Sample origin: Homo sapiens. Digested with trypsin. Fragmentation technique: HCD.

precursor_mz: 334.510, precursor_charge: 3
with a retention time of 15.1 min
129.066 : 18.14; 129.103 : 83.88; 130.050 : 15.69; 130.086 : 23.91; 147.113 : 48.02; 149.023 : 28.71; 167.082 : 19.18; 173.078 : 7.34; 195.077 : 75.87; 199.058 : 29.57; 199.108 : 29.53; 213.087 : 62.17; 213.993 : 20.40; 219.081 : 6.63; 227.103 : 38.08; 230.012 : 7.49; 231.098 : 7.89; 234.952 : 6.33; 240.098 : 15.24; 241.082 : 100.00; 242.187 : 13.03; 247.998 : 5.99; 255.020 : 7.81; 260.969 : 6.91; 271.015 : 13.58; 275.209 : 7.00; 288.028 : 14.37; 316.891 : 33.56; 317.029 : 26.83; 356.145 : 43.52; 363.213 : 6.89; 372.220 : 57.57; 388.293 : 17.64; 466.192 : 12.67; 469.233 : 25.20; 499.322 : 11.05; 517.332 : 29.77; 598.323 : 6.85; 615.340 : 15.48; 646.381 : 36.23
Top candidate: Q(+0.98)EPEELKK - strong, 90% / QEPEELKK as its M+1 isotope - very weak, 5%
Modified residues: deamidation on Q1; Elemental formula: C43H72N10O17; From protein: Outer dynein arm-docking complex subunit 4 (ODAD4, Q96NG3); Location: 630-637; Residues the ladder does not order: Q1-E2
Peaks accounted for under the best match:
129.103: y1-H2O
130.086: y1-NH3
147.113: y1
231.098: a2
241.082: b2-H2O
275.209: y2
356.145: b3
363.213: y6-H2O 2+
372.220: y6 2+
388.293: y3
469.233: int(PEEL)
499.322: y4-H2O
517.332: y4
646.381: y5